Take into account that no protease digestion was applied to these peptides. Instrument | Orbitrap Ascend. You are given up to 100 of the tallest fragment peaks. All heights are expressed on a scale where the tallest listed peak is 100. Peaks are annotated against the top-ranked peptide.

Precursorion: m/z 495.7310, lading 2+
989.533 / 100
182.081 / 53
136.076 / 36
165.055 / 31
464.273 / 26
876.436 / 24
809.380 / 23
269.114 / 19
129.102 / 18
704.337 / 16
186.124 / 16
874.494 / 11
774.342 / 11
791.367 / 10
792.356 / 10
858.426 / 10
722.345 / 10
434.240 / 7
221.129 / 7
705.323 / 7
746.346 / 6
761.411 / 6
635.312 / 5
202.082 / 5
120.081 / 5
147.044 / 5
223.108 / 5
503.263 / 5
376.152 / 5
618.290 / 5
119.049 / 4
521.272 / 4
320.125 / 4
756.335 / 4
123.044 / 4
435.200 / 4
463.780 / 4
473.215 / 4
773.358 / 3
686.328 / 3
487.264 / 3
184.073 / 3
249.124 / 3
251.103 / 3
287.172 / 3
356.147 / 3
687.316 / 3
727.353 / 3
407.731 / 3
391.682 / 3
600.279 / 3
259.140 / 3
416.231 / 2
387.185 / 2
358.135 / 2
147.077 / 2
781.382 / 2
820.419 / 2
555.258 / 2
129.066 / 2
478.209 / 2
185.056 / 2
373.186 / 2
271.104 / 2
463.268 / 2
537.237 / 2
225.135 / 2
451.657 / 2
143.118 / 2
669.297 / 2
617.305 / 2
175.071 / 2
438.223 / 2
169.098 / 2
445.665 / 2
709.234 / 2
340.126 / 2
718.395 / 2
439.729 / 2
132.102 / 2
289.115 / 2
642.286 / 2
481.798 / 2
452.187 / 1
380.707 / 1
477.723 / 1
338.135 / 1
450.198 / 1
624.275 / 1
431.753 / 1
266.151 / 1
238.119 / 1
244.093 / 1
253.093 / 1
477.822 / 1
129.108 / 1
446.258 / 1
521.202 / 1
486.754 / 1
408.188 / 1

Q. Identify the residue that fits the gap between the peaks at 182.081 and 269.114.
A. Taking the difference yields 87.033, in agreement with serine (S), residue mass 87.032.

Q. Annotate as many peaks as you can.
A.
ion	m/z
immonium F	120.081
immonium Y	136.076
b2-NH3+	169.098
y1+	182.081
b2+	186.124
y2-H2O+	251.103
y2+	269.114
int. SNS-H2O	271.104
b3+	287.172
int. SNS	289.115
y3-H2O+	338.135
y3+	356.147
b4-H2O+	416.231
b4+	434.240
int. TFSN	450.198
b5-H2O+	503.263
b5+	521.272
b6-H2O+	617.305
b6-NH3+	618.290
b6+	635.312
b7-H2O+	704.337
b7-NH3+	705.323
b7+	722.345
a8+	781.382
b8-H2O+	791.367
b8-NH3+	792.356
b8+	809.380

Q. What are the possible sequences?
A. GKTFSNSSY - firm, 99%

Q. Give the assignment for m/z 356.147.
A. m/z 356.147 is due to y3+, that is, the last 3 residues (SSY), charge 1+.

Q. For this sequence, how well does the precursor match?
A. Taking 495.7300 as the calculated m/z, the error equals +2.0 ppm.

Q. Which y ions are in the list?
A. y1, y2 and y3.